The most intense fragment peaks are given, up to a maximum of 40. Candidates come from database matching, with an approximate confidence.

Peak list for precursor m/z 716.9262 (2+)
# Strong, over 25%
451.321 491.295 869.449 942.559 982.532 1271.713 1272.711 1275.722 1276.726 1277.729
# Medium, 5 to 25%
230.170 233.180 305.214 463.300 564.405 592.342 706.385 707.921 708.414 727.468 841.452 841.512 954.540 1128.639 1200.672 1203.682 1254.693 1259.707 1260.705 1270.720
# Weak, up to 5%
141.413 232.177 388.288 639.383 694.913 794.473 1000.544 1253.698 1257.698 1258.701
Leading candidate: [TMTpro]-GLFTAGMK[TMTpro]
Probability: 0.80
Measured neutral mass: 1431.838 Da
Assignments: 305.214 -> cleaved tag, 451.321 -> y1, 639.383 -> y3, 707.921 -> parent-H2O++, 708.414 -> parent-NH3++, 794.473 -> b5, 954.540 -> a7, 982.532 -> b7

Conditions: The sample was prepared from Mus musculus. The sample: extract: streptavidin-enriched biotinylated proteins; fraction: fraction 11. The sample was digested using trypsin. Fragmentation mode: HCD.